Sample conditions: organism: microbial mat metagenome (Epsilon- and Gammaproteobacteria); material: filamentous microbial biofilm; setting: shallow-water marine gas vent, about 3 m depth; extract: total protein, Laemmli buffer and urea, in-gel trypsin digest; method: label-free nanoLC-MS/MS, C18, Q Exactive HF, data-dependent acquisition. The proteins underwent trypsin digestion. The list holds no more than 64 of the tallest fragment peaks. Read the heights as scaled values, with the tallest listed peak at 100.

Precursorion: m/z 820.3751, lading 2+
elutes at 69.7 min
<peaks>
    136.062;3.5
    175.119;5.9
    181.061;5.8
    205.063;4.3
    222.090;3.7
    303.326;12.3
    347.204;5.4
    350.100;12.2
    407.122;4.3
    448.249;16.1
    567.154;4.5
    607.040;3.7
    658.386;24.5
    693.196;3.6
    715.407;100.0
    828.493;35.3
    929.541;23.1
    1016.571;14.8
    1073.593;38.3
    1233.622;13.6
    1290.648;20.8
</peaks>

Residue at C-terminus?
Arginine [R].

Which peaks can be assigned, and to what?
ion	m/z
y1	175.12
y3	347.20
y4	448.25
y6	658.39
y7	715.41
y8	828.49
y9	929.54
y10	1016.57
y11	1073.59
y12	1233.62
y13	1290.65
b3	350.10
b4	407.12
b5	567.15
b7-H2O	693.20
int M[Oxidation]G	205.06

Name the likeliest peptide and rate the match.
#1 SDM[Oxidation]GC[Carbamidomethyl]GSTIGPITATR	0.99